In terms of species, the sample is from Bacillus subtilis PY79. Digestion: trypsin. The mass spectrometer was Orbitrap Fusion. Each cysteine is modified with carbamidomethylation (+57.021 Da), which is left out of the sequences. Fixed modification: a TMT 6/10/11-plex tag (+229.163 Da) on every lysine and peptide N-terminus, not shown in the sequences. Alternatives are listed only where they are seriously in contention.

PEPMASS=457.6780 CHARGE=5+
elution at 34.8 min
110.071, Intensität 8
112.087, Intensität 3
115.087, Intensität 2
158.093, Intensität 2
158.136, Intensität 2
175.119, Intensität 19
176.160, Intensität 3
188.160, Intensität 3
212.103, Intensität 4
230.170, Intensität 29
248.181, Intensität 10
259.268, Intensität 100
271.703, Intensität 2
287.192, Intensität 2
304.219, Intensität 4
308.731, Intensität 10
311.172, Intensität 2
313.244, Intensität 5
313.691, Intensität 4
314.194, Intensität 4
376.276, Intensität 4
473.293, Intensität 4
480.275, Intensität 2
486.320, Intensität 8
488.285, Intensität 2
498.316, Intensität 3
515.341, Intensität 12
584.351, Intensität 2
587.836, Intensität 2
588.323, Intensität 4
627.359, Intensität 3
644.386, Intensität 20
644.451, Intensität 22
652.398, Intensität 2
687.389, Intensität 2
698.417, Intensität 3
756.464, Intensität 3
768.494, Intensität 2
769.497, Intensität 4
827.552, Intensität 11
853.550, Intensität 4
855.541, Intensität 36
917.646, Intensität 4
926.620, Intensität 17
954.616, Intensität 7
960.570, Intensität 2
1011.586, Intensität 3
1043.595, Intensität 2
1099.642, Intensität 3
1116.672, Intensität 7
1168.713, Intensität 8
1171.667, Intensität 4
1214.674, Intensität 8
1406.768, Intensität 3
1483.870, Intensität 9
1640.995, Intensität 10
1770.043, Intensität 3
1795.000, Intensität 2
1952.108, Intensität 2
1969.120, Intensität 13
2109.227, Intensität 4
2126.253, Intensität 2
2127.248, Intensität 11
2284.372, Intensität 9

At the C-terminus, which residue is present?
Arginine, R.

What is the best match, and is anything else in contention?
GKPNVVDKDEAIRR - confident

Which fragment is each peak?
m/z 855.541: b_4
m/z 230.170: intact tag
m/z 644.451: b_2
m/z 644.386: y_5
m/z 175.119: y_1
m/z 926.620: a_5
m/z 515.341: y_4
m/z 827.552: a_4
m/z 1640.995: b_9
m/z 2284.372: prec
m/z 1168.713: b_7
m/z 1214.674: y_8-NH3
m/z 1116.672: y_7
m/z 954.616: b_5
m/z 588.323: int(DKD)
m/z 314.194: y_2-NH3
m/z 313.691: y_5-H2O++
m/z 627.359: y_5-NH3
m/z 1099.642: y_7-NH3
m/z 498.316: y_4-NH3
m/z 112.087: R-NH3 immonium
m/z 1770.043: b_10
m/z 287.192: b_1
m/z 687.389: int(VDKD)
m/z 311.172: int(PNV)
m/z 158.093: y_1-NH3

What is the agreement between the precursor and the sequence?
The m/z calculates to 457.6799, so the error is -4.2 ppm.